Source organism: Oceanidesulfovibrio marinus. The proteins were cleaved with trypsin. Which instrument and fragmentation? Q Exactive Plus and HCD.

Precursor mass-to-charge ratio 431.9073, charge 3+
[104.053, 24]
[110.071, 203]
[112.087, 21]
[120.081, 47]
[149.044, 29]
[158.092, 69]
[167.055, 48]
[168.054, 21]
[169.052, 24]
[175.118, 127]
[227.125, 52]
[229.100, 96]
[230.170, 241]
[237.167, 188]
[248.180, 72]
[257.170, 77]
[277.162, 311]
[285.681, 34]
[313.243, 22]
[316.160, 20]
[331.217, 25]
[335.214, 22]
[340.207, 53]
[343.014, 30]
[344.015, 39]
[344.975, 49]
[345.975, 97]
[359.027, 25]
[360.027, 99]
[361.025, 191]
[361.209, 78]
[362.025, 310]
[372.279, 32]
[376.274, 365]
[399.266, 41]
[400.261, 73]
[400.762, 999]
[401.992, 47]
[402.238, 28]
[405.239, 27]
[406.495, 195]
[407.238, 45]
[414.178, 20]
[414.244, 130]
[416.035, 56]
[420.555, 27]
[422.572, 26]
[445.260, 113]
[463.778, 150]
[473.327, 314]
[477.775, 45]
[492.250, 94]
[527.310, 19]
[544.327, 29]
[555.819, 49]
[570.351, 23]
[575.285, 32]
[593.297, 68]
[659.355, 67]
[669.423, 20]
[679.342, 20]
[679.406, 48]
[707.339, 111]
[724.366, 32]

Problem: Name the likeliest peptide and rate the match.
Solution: [TMT6plex]-MMTNNPK[TMT6plex]
Est. probability: 0.98
Close rivals: none

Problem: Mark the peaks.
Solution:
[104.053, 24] immonium M
[110.071, 203] ?
[112.087, 21] ?
[120.081, 47] ?
[149.044, 29] ?
[158.092, 69] ?
[167.055, 48] ?
[168.054, 21] ?
[169.052, 24] ?
[175.118, 127] ?
[227.125, 52] ?
[229.100, 96] ?
[230.170, 241] tag ion
[237.167, 188] y2^2+
[248.180, 72] ?
[257.170, 77] ?
[277.162, 311] ?
[285.681, 34] ?
[313.243, 22] ?
[316.160, 20] ?
[331.217, 25] ?
[335.214, 22] ?
[340.207, 53] ?
[343.014, 30] ?
[344.015, 39] ?
[344.975, 49] ?
[345.975, 97] ?
[359.027, 25] ?
[360.027, 99] ?
[361.025, 191] ?
[361.209, 78] b1
[362.025, 310] ?
[372.279, 32] ?
[376.274, 365] y1
[399.266, 41] ?
[400.261, 73] ?
[400.762, 999] ?
[401.992, 47] ?
[402.238, 28] ?
[405.239, 27] ?
[406.495, 195] ?
[407.238, 45] ?
[414.178, 20] ?
[414.244, 130] ?
[416.035, 56] ?
[420.555, 27] ?
[422.572, 26] ?
[445.260, 113] ?
[463.778, 150] ?
[473.327, 314] y2
[477.775, 45] ?
[492.250, 94] b2
[527.310, 19] ?
[544.327, 29] ?
[555.819, 49] ?
[570.351, 23] ?
[575.285, 32] b3-H2O
[593.297, 68] b3
[659.355, 67] ?
[669.423, 20] ?
[679.342, 20] a4
[679.406, 48] ?
[707.339, 111] b4
[724.366, 32] ?

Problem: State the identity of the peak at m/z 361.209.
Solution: mz=361.209; ion=b1; description=the first residue (M), charge 1+

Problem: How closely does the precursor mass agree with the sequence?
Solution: Error +1.1 ppm vs. calculated m/z 431.9068.

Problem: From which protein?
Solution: Riboflavin biosynthesis protein RibBA (ribBA, A0A6M4X8P4), residues 351 to 357.